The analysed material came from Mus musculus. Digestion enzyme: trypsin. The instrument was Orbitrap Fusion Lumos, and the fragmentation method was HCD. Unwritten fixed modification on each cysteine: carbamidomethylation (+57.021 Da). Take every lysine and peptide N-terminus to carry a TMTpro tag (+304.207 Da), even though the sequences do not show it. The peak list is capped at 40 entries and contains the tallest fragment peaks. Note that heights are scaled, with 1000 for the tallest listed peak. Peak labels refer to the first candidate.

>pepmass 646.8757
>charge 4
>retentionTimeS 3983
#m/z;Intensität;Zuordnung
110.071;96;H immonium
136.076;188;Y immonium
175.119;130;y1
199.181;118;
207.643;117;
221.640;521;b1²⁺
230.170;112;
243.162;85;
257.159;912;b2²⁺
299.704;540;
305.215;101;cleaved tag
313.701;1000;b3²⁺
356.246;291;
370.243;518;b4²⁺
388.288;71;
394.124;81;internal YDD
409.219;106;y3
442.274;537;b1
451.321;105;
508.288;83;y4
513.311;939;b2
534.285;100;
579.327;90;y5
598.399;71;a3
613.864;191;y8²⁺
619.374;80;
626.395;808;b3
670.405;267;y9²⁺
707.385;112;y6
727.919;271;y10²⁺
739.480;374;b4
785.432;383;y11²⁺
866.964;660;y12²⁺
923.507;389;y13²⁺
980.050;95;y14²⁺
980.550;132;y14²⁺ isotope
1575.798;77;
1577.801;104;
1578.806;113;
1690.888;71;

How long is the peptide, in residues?
Residue count: 17.

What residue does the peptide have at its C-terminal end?
Arginine [R].

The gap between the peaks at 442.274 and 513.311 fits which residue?
Difference 71.037, in line with alanine (A) (residue mass 71.037).

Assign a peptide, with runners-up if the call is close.
HALIIYDDLSKQAVAYR (prob. 99%)

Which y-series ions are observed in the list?
y1, y3, y4, y5, y6, y8, y9, y10, y11, y12, y13 and y14.

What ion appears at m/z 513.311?
m/z 513.311 is assigned as b2, that is, the first 2 residues (HA), charge 1+.

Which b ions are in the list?
b1, b2, b3 and b4.

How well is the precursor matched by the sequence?
Error in ppm: +2.6 (calculated m/z 646.8740).